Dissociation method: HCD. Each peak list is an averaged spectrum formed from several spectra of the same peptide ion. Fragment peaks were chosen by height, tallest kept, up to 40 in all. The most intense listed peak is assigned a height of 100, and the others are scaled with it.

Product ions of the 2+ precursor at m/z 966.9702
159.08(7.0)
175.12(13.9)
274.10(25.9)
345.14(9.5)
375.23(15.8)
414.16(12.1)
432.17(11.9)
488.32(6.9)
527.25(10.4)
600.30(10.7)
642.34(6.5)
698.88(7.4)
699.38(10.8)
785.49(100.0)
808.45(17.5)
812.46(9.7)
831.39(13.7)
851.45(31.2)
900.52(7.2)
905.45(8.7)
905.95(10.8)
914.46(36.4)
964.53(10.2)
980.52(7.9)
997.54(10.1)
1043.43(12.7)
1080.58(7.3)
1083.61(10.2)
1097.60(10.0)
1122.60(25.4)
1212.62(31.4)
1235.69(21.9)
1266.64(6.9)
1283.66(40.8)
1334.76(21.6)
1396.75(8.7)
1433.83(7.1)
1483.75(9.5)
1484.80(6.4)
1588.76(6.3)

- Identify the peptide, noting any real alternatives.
  * SADASLADM[Carbamidomethyl]NDPSLITVR (prob. 0.90)
* SADASLAD[Carbamidomethyl]MNDPSLITVR (prob. 0.05)
The site of the modification is ambiguous.

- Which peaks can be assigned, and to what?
  175.12 -> y1; 375.23 -> y3; 488.32 -> y4; 785.49 -> y7; 900.52 -> y8; 159.08 -> b2; 274.10 -> b3; 345.14 -> b4; 432.17 -> b5; 997.54 -> y9-17; 1483.75 -> y13-18; 914.46 -> y17-18(2+); 414.16 -> b5-18; 527.25 -> b6-18